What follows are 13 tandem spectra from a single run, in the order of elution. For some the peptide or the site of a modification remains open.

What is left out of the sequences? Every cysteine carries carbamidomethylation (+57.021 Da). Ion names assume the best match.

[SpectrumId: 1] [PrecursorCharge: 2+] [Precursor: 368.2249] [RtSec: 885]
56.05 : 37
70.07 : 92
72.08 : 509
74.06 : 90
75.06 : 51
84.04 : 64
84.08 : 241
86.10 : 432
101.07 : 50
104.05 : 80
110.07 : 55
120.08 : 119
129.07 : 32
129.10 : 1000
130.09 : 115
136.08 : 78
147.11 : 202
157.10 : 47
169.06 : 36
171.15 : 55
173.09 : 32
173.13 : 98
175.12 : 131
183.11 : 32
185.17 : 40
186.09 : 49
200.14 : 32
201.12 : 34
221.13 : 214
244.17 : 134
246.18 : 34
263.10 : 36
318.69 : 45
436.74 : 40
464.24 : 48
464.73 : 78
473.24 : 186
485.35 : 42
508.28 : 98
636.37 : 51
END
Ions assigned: y1 (147.11) | y2 (246.18) | b2 (173.09) | y1-H2O (129.10) | y1-NH3 (130.09) | a1 (74.06) | immonium V (72.08) | immonium K-NH3 (84.08) | immonium F (120.08)
ID: TAAVFVK 0.35; alternatively other 0.65

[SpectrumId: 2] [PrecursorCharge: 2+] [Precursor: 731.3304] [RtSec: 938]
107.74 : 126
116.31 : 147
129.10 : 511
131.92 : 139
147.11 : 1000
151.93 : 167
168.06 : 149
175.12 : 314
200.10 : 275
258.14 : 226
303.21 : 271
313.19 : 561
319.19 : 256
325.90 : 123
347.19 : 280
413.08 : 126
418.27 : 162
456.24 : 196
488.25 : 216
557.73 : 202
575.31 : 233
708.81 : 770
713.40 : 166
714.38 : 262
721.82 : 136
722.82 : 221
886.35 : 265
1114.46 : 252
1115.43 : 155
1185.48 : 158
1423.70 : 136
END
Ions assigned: y1 (147.11) | y3 (347.19) | y5 (575.31) | b8 (886.35) | b10 (1114.46) | b10++ (557.73) | b11 (1185.48) | y1-H2O (129.10) | y2-H2O (258.14) | p-H2O++ (721.82)
ID: TPGREDDDVEAEK at M+1 0.80; alternatively other 0.20

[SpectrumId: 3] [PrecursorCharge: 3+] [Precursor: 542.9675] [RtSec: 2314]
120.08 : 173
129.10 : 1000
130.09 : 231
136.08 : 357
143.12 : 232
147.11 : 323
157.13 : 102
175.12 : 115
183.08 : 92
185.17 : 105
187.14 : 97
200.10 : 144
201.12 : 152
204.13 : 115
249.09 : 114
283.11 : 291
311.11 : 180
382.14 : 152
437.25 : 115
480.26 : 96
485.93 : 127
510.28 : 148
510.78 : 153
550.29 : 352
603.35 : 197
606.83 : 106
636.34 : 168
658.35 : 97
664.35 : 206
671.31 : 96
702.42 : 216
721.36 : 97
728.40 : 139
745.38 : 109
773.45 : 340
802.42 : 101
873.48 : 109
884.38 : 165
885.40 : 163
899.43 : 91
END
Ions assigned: y1 (147.11) | y2 (204.13) | y10++ (550.29) | y11++ (606.83) | y12++ (664.35) | y13++ (728.40) | y13+++ (485.93) | y1-H2O (129.10) | y1-NH3 (130.09) | a2 (143.12)
ID: GLKDLPSEERPTVGK at M+1 0.85; alternatively other 0.15

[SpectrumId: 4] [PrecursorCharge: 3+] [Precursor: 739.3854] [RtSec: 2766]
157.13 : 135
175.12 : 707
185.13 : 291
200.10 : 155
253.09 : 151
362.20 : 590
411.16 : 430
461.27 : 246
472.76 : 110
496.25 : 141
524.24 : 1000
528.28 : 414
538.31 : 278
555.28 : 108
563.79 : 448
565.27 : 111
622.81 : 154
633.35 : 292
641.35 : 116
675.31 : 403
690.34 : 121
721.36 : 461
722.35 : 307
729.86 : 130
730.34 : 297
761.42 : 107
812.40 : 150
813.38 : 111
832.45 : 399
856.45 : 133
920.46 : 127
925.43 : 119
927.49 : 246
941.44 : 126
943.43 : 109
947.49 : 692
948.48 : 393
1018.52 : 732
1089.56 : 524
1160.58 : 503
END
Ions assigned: y3 (362.20) | y6 (633.35) | y7 (761.42) | y8 (832.45) | y9 (947.49) | y10 (1018.52) | y11 (1089.56) | y12 (1160.58) | b2 (185.13) | b6 (641.35) | b8 (856.45) | b9 (927.49) | b10++ (528.28) | b11++ (563.79) | b11-NH3++ (555.28) | a2 (157.13) | int QA (200.10)
ID: LAAKQESQAQAAADAQSAISQK at M+1 0.99

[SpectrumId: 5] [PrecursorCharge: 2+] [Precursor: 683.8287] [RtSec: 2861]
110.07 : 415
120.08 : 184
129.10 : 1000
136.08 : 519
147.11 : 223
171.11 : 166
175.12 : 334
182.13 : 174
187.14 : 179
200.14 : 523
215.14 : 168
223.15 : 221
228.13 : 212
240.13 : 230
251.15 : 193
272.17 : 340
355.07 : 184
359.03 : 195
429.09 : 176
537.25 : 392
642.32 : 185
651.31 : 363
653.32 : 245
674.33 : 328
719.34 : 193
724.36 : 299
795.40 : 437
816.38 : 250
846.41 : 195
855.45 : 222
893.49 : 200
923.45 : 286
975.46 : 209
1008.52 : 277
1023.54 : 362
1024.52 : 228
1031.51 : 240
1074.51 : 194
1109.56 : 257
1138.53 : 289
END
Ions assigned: y1 (175.12) | y2 (272.17) | y7 (846.41) | y8 (975.46) | y9 (1138.53) | b2 (228.13) | a2 (200.14) | p-H2O++ (674.33) | immonium Y (136.08)
ID: QVYEANM(+15.99)ELPR at M+1 0.99

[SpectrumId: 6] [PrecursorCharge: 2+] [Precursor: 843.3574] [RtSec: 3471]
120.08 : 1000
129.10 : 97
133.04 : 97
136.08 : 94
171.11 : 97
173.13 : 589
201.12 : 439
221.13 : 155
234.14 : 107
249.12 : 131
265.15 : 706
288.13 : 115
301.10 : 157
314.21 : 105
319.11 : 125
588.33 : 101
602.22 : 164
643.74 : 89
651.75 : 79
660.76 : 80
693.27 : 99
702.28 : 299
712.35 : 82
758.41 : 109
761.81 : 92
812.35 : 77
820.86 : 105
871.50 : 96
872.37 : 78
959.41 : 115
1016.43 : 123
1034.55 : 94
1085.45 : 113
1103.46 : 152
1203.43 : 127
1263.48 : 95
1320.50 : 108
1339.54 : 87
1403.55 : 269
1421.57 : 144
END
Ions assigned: y2 (265.15) | b2 (201.12) | b3 (314.21) | b6 (712.35) | b7 (872.37) | b8 (959.41) | b9 (1016.43) | b10 (1103.46) | b11 (1263.48) | b12 (1320.50) | b12++ (660.76) | b13 (1421.57) | b10-H2O (1085.45) | b12-H2O++ (651.75) | b13-H2O (1403.55) | b13-H2O++ (702.28) | a2 (173.13) | int TF-CO (221.13) | int TF (249.12) | int CGT-H2O (301.10) | int CGT (319.11) | immonium F (120.08) | immonium C(cam) (133.04)
ID: TVLM(+15.99)NHCSGSCGTFV 0.95

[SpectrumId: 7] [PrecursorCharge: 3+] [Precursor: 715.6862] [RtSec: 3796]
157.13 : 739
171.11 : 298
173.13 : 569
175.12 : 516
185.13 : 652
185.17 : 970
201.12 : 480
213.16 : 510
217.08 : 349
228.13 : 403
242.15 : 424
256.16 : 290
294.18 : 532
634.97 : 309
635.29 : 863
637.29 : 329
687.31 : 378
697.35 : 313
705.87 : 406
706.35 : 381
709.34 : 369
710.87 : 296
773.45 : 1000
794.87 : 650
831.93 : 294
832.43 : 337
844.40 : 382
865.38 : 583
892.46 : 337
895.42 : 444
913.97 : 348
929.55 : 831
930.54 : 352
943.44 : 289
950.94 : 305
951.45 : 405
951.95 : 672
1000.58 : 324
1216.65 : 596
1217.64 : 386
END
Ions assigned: y5 (635.29) | y7 (865.38) | y13++ (794.87) | y14++ (844.40) | y16++ (951.95) | y16+++ (634.97) | b3 (242.15) | y16-NH3++ (943.44) | p-H2O+++ (709.34)
ID: AGINTVHDLTEKTEPEMMK at M+1 0.90

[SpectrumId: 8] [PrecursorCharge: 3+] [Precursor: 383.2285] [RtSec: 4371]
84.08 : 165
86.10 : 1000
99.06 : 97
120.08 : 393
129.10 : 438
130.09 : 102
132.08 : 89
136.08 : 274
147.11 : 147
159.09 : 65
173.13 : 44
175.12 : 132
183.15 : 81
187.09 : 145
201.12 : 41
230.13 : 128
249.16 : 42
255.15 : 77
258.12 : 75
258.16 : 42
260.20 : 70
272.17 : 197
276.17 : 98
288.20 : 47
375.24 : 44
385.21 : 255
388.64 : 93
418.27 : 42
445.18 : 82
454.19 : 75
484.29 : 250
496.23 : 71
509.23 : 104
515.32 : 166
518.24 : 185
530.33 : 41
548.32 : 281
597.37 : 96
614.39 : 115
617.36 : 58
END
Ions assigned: y1 (147.11) | y2 (260.20) | y4 (418.27) | y5 (515.32) | y5++ (258.16) | y6 (614.39) | b2 (258.12) | y1-H2O (129.10) | y1-NH3 (130.09) | y4-NH3++ (201.12) | y5-H2O++ (249.16) | a2 (230.13) | int FK (276.17) | int FKV (375.24) | immonium K-NH3 (84.08) | immonium L/I (86.10) | immonium F (120.08) | immonium W (159.09)
ID: AWFKVPSAIK at M+1 0.99

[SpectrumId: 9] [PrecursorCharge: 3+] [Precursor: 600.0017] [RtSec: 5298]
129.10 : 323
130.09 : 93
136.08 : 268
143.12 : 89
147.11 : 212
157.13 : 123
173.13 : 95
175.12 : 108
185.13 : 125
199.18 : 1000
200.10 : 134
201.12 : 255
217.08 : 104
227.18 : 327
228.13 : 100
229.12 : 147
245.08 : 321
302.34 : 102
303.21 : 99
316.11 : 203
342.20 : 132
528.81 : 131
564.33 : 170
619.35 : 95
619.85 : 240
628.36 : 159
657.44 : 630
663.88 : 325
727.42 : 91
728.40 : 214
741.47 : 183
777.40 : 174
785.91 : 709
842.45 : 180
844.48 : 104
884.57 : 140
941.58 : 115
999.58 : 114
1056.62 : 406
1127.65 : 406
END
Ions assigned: y1 (147.11) | y2 (303.21) | y5 (657.44) | y9 (1056.62) | y9++ (528.81) | y1-H2O (129.10) | y1-NH3 (130.09)
ID: QQIKEDNIGN(+0.98)QLLRK 0.25; alternatively QQIKEDN(+0.98)IGNQLLRK 0.25; alternatively DILELADTVSELRPVK 0.20; alternatively other 0.30

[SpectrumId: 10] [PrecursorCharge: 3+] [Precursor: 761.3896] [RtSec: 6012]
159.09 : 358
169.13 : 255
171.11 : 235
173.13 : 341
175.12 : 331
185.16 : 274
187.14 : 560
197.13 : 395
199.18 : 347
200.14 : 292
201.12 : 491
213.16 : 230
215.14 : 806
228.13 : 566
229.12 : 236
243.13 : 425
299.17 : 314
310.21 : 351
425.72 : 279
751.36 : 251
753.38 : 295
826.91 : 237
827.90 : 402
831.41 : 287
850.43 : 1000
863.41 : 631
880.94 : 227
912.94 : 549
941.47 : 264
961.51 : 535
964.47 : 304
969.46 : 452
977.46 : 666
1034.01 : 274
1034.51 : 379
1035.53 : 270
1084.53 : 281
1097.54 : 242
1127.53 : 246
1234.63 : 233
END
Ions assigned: y6 (751.36) | y9 (1097.54) | y14++ (827.90) | y15++ (863.41) | y16++ (912.94) | y17++ (977.46) | y18++ (1034.01) | y19++ (1084.53) | b2 (215.14) | y15-CH4SO++ (831.41) | y16-CH4SO++ (880.94) | b2-H2O (197.13) | b3-H2O (310.21) | a2 (187.14) | y18++ iso1 (1034.51)
ID: LTIEVAAEDLEKAM(+15.99)QNAYQK at M+1 0.90

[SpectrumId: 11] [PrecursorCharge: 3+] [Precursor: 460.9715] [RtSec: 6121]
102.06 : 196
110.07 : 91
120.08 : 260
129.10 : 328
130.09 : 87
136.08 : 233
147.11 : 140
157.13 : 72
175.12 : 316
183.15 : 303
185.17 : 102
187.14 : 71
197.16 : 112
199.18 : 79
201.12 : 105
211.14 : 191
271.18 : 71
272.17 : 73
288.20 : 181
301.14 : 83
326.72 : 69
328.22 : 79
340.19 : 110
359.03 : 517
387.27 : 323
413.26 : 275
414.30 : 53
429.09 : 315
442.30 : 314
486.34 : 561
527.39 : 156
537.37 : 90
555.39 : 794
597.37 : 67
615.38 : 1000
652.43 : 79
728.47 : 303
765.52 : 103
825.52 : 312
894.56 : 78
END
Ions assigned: y1 (175.12) | y2 (288.20) | y3 (387.27) | y4 (486.34) | y5 (615.38) | y6 (728.47) | y7 (825.52) | y7++ (413.26) | b4 (442.30) | b5 (555.39) | b6 (652.43) | b6++ (326.72) | b7 (765.52) | b8 (894.56) | y2-NH3 (271.18) | y5-H2O (597.37) | b2-NH3 (211.14) | b5-H2O (537.37) | a5 (527.39) | int VT (201.12) | int TII (328.22) | int PLE (340.19) | immonium E (102.06)
ID: KVTIIPLEVVLR at M+1 0.99

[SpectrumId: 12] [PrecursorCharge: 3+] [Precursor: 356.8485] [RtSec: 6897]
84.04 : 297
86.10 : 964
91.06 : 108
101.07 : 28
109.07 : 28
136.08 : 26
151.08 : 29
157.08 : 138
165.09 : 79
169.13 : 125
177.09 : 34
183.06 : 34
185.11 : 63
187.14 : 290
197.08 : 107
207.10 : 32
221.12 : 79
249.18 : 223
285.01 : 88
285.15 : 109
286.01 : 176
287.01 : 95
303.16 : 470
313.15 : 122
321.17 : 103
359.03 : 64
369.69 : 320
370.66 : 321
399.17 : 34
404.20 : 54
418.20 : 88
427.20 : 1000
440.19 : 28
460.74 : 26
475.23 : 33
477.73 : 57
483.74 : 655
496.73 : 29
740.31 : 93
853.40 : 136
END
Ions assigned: y5++ (313.15) | y6 (740.31) | y6++ (370.66) | y7 (853.40) | y7++ (427.20) | y8++ (483.74) | y7-H2O++ (418.20) | y8-NH3++ (475.23) | a2 (187.14) | immonium E-H2O (84.04) | immonium L/I (86.10)
ID: TLLDSDFEK at M+1 0.70; alternatively other 0.30

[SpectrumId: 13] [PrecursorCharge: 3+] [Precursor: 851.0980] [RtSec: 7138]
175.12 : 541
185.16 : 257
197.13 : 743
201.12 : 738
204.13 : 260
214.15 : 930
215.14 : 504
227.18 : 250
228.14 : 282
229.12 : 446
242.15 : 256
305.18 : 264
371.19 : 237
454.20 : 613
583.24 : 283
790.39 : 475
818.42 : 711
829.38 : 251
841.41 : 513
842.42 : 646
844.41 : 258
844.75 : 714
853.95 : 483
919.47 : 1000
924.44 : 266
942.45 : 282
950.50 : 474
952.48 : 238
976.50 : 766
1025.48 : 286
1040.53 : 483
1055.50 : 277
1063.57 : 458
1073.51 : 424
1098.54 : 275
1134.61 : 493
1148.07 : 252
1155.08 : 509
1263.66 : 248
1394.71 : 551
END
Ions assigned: y2 (204.13) | y3 (305.18) | y9 (950.50) | y10 (1063.57) | y11 (1134.61) | y12 (1263.66) | y13 (1394.71) | y15++ (818.42) | y16++ (853.95) | y17++ (919.47) | y19++ (1040.53) | y21++ (1155.08) | b2 (242.15) | b4-NH3 (454.20) | b5-NH3 (583.24) | b9-H2O (1025.48) | a2 (214.15) | p-H2O+++ (844.75) | int IT-H2O (197.13) | int VT (201.12) | int IT (215.14) | int IN (228.14)
ID: QINDEIMAQIMEAITKMEGVTGK at M+1 0.98

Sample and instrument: Cleaved with trypsin.